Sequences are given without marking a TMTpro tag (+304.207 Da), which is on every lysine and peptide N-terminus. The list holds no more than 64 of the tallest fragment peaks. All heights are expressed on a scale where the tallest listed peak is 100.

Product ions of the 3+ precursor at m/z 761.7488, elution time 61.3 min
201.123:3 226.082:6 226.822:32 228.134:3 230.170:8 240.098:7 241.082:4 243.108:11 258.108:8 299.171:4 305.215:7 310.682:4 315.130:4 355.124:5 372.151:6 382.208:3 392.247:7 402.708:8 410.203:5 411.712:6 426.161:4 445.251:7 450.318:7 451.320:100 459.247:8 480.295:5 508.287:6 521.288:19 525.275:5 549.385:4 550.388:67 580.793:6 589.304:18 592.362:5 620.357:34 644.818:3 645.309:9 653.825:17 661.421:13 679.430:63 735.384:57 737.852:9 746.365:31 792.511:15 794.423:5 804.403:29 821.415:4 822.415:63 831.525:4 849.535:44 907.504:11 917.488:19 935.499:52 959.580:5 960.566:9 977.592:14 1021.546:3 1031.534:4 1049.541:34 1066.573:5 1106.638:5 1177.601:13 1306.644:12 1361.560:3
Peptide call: SEVDSLNQEQGLEVK (very high)
Modified residues: only the fixed ones; Intensity explained: 77%; Protein: Outer membrane beta-barrel domain-containing protein (Bd3598, Q6MHF1); Position in protein: 154-168; Observed mass: 2282.225 Da; Residues whose order the peaks leave open: none
Peak annotations:
451.320,y1
550.388,y2
679.430,y3
792.511,y4
849.535,y5
977.592,y6
1106.638,y7
392.247,b1
521.288,b2
620.357,b3
735.384,b4
822.415,b5
935.499,b6
1049.541,b7
1177.601,b8
1306.644,b9
661.421,y3-H2O
831.525,y5-H2O
959.580,y6-H2O
960.566,y6-NH3
480.295,y6-H2O^2
804.403,b5-H2O
917.488,b6-H2O
1031.534,b7-H2O
592.362,a3
794.423,a5
907.504,a6
1021.546,a7
201.123,int. SL
228.134,int. LN
240.098,int. QE-H2O
243.108,int. NQ
258.108,int. QE
299.171,int. QGL
315.130,int. EQG
372.151,int. NQE
305.215,intact tag

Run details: Biological source: Bdellovibrio bacteriovorus HD100. Experimental condition: strain: HD100 and K-12 MG1655; material: cell pellet; genotype: wild type; medium: Ca/HEPES buffer. Digestion protease: trypsin. Which instrument? Orbitrap Fusion Lumos.